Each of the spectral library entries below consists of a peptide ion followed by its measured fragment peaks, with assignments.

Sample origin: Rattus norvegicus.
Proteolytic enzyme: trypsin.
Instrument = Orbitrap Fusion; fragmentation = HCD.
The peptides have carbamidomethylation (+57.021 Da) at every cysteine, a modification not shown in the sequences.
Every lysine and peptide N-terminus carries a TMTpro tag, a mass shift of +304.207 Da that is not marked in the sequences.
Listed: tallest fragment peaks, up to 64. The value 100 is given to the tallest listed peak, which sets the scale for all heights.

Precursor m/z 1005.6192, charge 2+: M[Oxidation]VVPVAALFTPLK
<pre>
661.456|100 [y3]
586.388|67 [b3-CH4SO]
451.320|62 [y1]
650.386|52 [b3]
487.320|41 [b2-CH4SO]
551.318|38 [b2]
452.250|32 [b1]
305.214|25 [tag ion]
388.251|24
762.504|23 [y4]
230.170|21
173.499|17
1360.851|15 [y10]
418.298|15
558.393|15
339.203|14 [int(PVAA)]
433.309|12 [y1-H2O]
909.572|12 [y5]
523.323|10 [a2]
268.165|9 [int(PVA)]
1184.733|9 [b9-CH4SO]
622.391|8 [a3]
973.617|8 [parent-CH4SO++]
853.546|8 [b6-CH4SO]
564.404|8 [y2]
233.180|7
452.287|7 [int(PVAAL)]
782.507|7 [b5-CH4SO]
660.424|7
846.507|7 [b5]
924.585|7 [b7-CH4SO]
169.133|7 [int(VP-CO)]
1037.668|6 [b8-CH4SO]
175.119|6
547.341|6
1022.656|6 [y6]
120.081|6 [Imm-F]
988.581|6 [b7]
459.324|6
605.328|6
917.545|5 [b6]
773.508|5
390.303|5
700.401|5
388.288|5
494.794|4
440.249|4
1093.694|4 [y7]
874.544|4
1792.106|4
404.282|4
276.216|4
1101.659|4 [b8]
242.150|4 [int(VAA)]
649.384|4
1285.780|4 [b10-CH4SO]
438.271|4
548.372|4
420.241|4
183.149|4
197.128|4 [int(VP)]
1164.729|4 [y8]
360.257|3
660.451|3
</pre>
Probability correct: 0.99

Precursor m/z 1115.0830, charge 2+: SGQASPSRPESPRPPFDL
<pre>
1050.036|100
1059.041|76
1107.071|49 [parent-NH3++ isotope]
1106.577|20 [parent-NH3++]
1041.522|19
588.303|17 [y5]
1001.528|14
821.936|14
1100.578|12
1058.542|10
928.489|10 [y8]
173.498|9
1014.044|9
1049.534|8 [b17++]
735.396|8 [b5]
1301.676|8 [b10]
1041.032|8 [b17-NH3++]
800.926|8
1094.573|7
577.327|7 [b3]
821.434|6 [b13++]
813.422|6
1075.580|6 [b8]
1001.032|6
230.170|6
1029.023|5
457.208|5 [int(PPFD)]
1035.032|5
1155.585|5
978.524|5
451.320|5
1085.566|5
1097.578|5
1600.840|4
392.247|4 [b1]
992.521|4
841.458|4 [y7]
420.241|4
305.214|4 [tag ion]
648.363|4 [b4]
1098.063|4
800.424|4
475.219|4
1044.033|3
1006.045|3
1154.584|3 [y10]
665.341|3
661.386|3
449.268|3 [b2]
1092.061|3
826.969|3
1274.687|3 [a10 isotope]
919.964|3
1100.073|3
1273.678|3 [a10]
1020.023|3
233.181|2
1636.797|2
404.282|2
533.325|2
491.250|2 [y4]
1106.077|2 [parent-H2O++]
173.503|2
970.010|2
</pre>
Probability correct: 0.99